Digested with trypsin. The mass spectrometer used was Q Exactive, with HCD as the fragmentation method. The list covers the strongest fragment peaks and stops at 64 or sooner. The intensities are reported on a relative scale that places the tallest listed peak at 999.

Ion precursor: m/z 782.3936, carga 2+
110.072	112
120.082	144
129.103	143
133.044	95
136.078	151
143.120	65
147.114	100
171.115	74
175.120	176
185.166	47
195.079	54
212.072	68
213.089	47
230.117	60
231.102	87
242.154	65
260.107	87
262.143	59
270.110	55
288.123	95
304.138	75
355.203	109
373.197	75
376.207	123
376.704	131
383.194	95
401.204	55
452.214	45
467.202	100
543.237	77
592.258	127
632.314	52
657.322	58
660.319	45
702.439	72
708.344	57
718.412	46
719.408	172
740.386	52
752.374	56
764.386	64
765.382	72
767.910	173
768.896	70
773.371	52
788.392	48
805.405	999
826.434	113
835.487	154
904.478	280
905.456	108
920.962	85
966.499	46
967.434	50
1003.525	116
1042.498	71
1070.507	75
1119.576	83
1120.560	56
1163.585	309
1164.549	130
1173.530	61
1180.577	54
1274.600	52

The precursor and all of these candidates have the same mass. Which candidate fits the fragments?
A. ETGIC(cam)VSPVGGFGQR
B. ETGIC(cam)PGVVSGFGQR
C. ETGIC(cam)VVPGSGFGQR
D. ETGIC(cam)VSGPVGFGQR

ETGIC(cam)VVPGSGFGQR, candidate C. For the b and y ions, the match counts are 7 for A, 6 for B, 9 for C and 7 for D.

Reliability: 99%
Fragment annotation: y8 (805.405); y11 (1163.585); y9 (904.478); y1 (175.120); immonium F (120.082); y10 (1003.525); b3 (288.123); b4-H2O (383.194); immonium C(cam) (133.044); b2 (231.102); b5-H2O (543.237); internal IC(cam)V (373.197); y7 (708.344); b4 (401.204); b3-H2O (270.110); precursor-H2O++ (773.371); a6 (632.314); y8-NH3 (788.392); b2-H2O (213.089); b6 (660.319)